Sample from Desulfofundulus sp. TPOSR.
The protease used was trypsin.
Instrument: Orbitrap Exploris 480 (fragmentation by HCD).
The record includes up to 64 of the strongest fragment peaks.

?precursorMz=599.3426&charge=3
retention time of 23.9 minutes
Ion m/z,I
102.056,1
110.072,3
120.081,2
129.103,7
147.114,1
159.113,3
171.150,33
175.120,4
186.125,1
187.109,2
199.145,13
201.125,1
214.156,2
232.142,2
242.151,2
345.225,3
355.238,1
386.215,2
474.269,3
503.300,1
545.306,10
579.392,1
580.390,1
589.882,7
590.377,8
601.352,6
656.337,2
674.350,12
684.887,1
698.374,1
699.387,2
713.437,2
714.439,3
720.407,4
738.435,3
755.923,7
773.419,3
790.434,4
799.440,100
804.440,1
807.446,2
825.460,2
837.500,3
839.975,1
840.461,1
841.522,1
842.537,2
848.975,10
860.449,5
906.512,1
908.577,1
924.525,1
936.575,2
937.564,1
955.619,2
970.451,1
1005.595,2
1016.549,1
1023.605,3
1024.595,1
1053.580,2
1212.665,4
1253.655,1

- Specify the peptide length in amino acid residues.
  18 residues long.

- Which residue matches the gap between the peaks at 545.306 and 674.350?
  The two peaks differ by 129.044; this matches glutamate (E), residue mass 129.043.

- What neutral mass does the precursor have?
  With 1.00728 as the proton mass, (m/z − 1.00728) × 3 = 1795.006 Da.

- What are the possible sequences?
  * VVSAARPVGVSVEAELGR (0.99)

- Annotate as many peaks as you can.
  102.056 = imm. E | 159.113 = int(VS-CO) | 171.150 = a2 | 175.120 = y1 | 187.109 = int(VS) | 199.145 = b2 | 232.142 = y2 | 345.225 = y3 | 386.215 = int(SAAR) | 474.269 = y4 | 503.300 = b11-H2O++ | 545.306 = y5 | 656.337 = y6-H2O | 674.350 = y6 | 684.887 = y13++ | 720.407 = y14++ | 755.923 = y15++ | 773.419 = y7 | 790.434 = y16-H2O++ | 799.440 = y16++ | 837.500 = b9 | 839.975 = y17-H2O++ | 840.461 = y17-NH3++ | 848.975 = y17++ | 860.449 = y8 | 908.577 = a10 | 936.575 = b10 | 1005.595 = b11-H2O | 1016.549 = y10 | 1023.605 = b11 | 1212.665 = y12

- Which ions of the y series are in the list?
  y1, y2, y3, y4, y5, y6, y7, y8, y10, y12, y13, y14, y15, y16 and y17.